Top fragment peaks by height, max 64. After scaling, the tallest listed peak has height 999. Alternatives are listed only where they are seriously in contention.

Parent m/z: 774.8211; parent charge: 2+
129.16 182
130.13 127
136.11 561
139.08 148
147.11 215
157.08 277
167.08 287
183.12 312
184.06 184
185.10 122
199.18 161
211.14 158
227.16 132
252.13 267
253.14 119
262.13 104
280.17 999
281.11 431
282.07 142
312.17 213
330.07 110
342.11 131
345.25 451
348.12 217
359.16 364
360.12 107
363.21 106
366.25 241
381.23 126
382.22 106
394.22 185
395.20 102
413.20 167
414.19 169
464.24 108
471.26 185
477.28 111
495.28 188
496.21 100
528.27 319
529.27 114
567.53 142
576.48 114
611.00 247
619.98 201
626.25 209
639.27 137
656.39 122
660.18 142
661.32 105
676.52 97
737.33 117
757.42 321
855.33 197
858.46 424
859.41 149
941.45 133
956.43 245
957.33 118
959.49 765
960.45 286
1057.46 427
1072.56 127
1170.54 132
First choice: GGS(ph)PLTTTQGGS(ph)PTK [firm]
Molecular formula: C57H99N17O29P2
Monoisotopic mass: 1547.6270 Da
Mass error: +0.4 ppm
Explained intensity: 42%
Protein match: Catenin delta-2 (Ctnnd2, O35927)
Residues whose order the peaks leave open: G1-S3, T8-Q9, G10-S12, P13-T14
Peak identities:
129.16 182 y1-H2O
130.13 127 ?
136.11 561 ?
139.08 148 ?
147.11 215 y1
157.08 277 ?
167.08 287 ?
183.12 312 ?
184.06 184 ?
185.10 122 ?
199.18 161 ?
211.14 158 ?
227.16 132 ?
252.13 267 ?
253.14 119 ?
262.13 104 ?
280.17 999 ?
281.11 431 ?
282.07 142 b3
312.17 213 ?
330.07 110 ?
342.11 131 ?
345.25 451 y3
348.12 217 ?
359.16 364 ?
360.12 107 ?
363.21 106 ?
366.25 241 ?
381.23 126 ?
382.22 106 ?
394.22 185 b5-H3PO4
395.20 102 ?
413.20 167 ?
414.19 169 y4-H3PO4
464.24 108 a5
471.26 185 y5-H3PO4
477.28 111 ?
495.28 188 b6-H3PO4
496.21 100 ?
528.27 319 y6-H3PO4
529.27 114 ?
567.53 142 ?
576.48 114 ?
611.00 247 ?
619.98 201 ?
626.25 209 y6
639.27 137 ?
656.39 122 y7-H3PO4
660.18 142 ?
661.32 105 ?
676.52 97 ?
737.33 117 y7-NH3 or y14-H2O++
757.42 321 y8-H3PO4
855.33 197 y8
858.46 424 y9-H3PO4
859.41 149 y9-H3PO4 M+1
941.45 133 ?
956.43 245 y9
957.33 118 y9 M+1
959.49 765 y10-H3PO4
960.45 286 y10-H3PO4 M+1
1057.46 427 y10
1072.56 127 y11-H3PO4
1170.54 132 y11

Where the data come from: The sample material stems from Mus musculus. Data acquired on Orbitrap Fusion Lumos. Fragment tolerance: 0.5 m/z.